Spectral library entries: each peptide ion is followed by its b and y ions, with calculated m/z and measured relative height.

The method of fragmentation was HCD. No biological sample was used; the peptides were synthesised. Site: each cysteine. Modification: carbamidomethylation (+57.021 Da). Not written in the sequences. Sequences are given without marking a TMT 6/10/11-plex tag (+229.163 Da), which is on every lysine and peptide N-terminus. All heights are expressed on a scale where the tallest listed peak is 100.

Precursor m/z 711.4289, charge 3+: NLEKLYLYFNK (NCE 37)
1642.961=2 b9
1495.892=5 b8
1332.829=7 b7
1219.745=8 b6
1189.682=12 y7
1076.598=26 y6
1056.682=7 b5
943.598=9 b4
913.534=37 y5
895.037=12 y10²⁺
879.006=12 b10²⁺
838.495=11 y9²⁺
821.984=14 b9²⁺
800.450=58 y4
773.974=16 y8²⁺
748.450=36 b8²⁺
666.918=77 b7²⁺
637.387=48 y3
610.376=100 b6²⁺
586.340=19 b3
528.845=60 b5²⁺
490.319=37 y2
472.302=34 b4²⁺
457.297=10 b2
376.276=28 y1
344.213=23 b1

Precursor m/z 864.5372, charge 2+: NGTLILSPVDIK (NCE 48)
1000.624=1 y7
928.567=2 b7
887.540=3 y6
841.534=7 b6
800.508=7 y5
728.450=28 b5
703.455=1 y4
615.366=67 b4
604.387=11 y3
502.282=100 b3
489.360=44 y2
401.235=36 b2
376.276=44 y1
344.213=36 b1

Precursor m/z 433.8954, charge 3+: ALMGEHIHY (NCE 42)
868.455=3 b6
731.396=29 b5
602.353=20 b4
569.283=1 y4
545.332=18 b3
434.731=4 b6²⁺
432.224=2 y3
414.291=75 b2
319.140=26 y2
301.207=100 b1
285.145=1 y4²⁺
182.081=8 y1

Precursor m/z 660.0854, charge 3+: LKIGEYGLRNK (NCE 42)
1332.829=4 b8
1278.737=10 y9
1219.745=4 b7
1165.653=14 y8
999.660=14 b5
979.589=7 y6
870.618=6 b4
818.501=11 y10²⁺
816.525=6 y5
813.596=6 b3
801.990=5 b10²⁺
744.969=8 b9²⁺
700.512=16 b2
666.918=8 b8²⁺
646.420=11 y3
639.872=8 y9²⁺
610.376=18 b7²⁺
583.330=4 y8²⁺
581.865=6 b6²⁺
500.334=23 b5²⁺
490.298=100 y6²⁺
435.812=7 b4²⁺
408.766=5 y5²⁺
407.302=6 b3²⁺
380.256=3 y4²⁺
376.276=44 y1
350.760=14 b2²⁺
343.254=35 b1
323.714=4 y3²⁺